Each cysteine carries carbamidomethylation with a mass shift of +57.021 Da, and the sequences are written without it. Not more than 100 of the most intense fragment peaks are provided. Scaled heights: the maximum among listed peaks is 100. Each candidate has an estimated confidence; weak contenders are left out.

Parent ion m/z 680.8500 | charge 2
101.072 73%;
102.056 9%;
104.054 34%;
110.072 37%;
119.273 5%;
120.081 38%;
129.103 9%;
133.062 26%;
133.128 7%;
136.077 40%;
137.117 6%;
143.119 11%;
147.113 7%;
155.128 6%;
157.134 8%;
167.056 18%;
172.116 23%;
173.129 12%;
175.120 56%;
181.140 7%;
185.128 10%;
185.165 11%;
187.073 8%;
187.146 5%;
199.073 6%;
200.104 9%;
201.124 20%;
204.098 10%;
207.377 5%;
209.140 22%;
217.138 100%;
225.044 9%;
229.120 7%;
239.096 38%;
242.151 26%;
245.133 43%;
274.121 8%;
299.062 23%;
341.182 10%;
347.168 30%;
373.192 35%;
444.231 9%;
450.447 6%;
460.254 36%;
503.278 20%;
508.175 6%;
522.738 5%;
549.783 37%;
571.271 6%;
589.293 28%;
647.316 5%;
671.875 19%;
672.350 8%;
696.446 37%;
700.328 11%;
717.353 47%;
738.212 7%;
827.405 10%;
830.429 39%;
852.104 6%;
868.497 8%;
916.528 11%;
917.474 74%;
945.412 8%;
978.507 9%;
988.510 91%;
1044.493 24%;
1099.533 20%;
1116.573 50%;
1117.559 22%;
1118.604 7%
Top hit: MLQASLQEIGDR - confident
Chemical formula: C56H97N17O20S | Cleavages seen: 8 of 11 | Taxon: Homo sapiens | Observed mass: 1359.685 Da | Residues the ladder does not order: M1-L2, S5-L6, G10-D11
Annotated peaks:
175.12	y1
347.17	y3
460.25	y4
589.29	y5
717.35	y6
917.47	y8
988.51	y9
1116.57	y10
245.13	b2
373.19	b3
444.23	b4
700.33	y6-NH3
1099.53	y10-NH3
549.78	y10-H2O 2+
217.14	a2
173.13	SL-CO internal
200.10	QA internal
201.12	SL internal
242.15	LQ internal
101.07	Imm-Q
102.06	Imm-E
104.05	Imm-M

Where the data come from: Sample from Homo sapiens. The method of fragmentation was HCD.